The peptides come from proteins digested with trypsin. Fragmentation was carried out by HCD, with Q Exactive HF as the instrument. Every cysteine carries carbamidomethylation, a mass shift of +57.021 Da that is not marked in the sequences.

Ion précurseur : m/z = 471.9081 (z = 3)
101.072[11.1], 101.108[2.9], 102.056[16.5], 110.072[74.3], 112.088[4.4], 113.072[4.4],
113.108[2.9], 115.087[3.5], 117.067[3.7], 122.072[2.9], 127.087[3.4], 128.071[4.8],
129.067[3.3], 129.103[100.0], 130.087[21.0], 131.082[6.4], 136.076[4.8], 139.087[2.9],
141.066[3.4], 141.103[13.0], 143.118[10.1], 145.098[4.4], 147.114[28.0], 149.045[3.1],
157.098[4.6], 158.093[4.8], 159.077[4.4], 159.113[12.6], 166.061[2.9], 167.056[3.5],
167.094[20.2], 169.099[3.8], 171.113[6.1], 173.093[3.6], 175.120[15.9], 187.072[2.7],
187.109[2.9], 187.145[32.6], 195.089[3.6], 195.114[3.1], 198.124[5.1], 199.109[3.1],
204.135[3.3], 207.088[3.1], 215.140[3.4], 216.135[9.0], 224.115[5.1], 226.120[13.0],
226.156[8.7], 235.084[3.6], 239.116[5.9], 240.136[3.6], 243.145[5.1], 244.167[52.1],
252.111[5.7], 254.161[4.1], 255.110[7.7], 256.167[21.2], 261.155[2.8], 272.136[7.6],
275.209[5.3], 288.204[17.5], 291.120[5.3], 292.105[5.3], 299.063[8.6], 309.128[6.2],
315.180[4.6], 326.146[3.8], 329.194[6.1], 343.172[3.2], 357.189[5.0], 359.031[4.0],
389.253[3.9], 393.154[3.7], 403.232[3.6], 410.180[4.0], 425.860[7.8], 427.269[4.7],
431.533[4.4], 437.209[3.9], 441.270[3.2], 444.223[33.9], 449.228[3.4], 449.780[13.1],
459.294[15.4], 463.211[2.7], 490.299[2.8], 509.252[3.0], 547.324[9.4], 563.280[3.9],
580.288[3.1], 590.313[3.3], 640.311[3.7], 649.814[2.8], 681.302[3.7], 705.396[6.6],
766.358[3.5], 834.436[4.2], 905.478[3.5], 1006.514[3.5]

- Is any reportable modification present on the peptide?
  Nope.

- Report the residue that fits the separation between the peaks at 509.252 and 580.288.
  Spacing 71.036 -> alanine (A), residue mass 71.037.

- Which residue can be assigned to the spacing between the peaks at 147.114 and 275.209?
  The gap comes to 128.095. The residue that fits is lysine (K), residue mass 128.095.

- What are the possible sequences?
  * VGNHTAEGTGTNKK (confidence 99%)

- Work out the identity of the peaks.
  - 101.108: imm(K)
- 102.056: imm(E)
- 110.072: imm(H)
- 129.103: a2+
- 130.087: y1-NH3+
- 139.087: b2-H2O+
- 147.114: y1+
- 157.098: b2+
- 243.145: a3+
- 275.209: y2+
- 389.253: y3+
- 410.180: internal GNHT
- 490.299: y4+
- 509.252: b5+
- 547.324: y5+
- 563.280: y11-H2O++
- 580.288: b6+
- 705.396: y7+
- 766.358: b8+
- 834.436: y8+
- 905.478: y9+
- 1006.514: y10+

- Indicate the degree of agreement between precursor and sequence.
  The error is +1.2 ppm relative to the theoretical m/z of 471.9075.

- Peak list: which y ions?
  y1, y2, y3, y4, y5, y7, y8, y9 and y10.